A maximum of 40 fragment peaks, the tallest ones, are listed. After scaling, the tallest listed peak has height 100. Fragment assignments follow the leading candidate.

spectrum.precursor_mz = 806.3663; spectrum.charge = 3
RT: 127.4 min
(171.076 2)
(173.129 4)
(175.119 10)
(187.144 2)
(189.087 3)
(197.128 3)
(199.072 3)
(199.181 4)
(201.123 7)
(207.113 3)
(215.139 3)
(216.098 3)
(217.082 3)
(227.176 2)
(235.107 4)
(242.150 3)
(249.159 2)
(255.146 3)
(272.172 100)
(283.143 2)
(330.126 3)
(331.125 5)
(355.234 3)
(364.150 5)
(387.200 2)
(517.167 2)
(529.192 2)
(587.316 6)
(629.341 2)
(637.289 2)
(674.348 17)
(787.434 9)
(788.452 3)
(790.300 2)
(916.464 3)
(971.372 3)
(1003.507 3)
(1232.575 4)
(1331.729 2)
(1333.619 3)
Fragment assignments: y1 = 175.119, y2 = 272.172, y3 = 387.200, y5 = 587.316, y6 = 674.348, y7 = 787.434, y9 = 1003.507, y12 = 1232.575, y13 = 1333.619, b2 = 189.087, b9 = 971.372, y2-NH3 = 255.146, b2-H2O = 171.076, b8-H2O = 790.300, int(IS-CO) = 173.129, int(LT-CO) = 187.144, int(LT-H2O) = 197.128, int(TD-H2O) = 199.072, int(IS) = 201.123, int(LT) = 215.139, int(TGG) = 216.098, int(TD) = 217.082, int(TGGD) = 331.125
Call: STDGNGEFYLTGGDSEISSIDPR - 0.99
Formula: C101H153N27O42
Calculated monoisotopic mass: 2416.0666 Da
Precursor mass error: +4.3 ppm
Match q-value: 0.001
Source protein: Transthyretin-like family protein (ttr-32, Q95Y92)
Location: 58-80
Protein's organism: Caenorhabditis elegans
Neutral mass: 2416.077 Da
Order taken from the database: S1-T2, D3-Y9, G12-D14, S15-E16, S19-I20

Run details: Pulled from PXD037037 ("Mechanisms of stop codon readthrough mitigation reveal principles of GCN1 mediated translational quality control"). Organisms in this study: Caenorhabditis elegans and Homo sapiens. The proteins underwent trypsin digestion. Acquisition details: instrument Q Exactive HF, fragmentation HCD.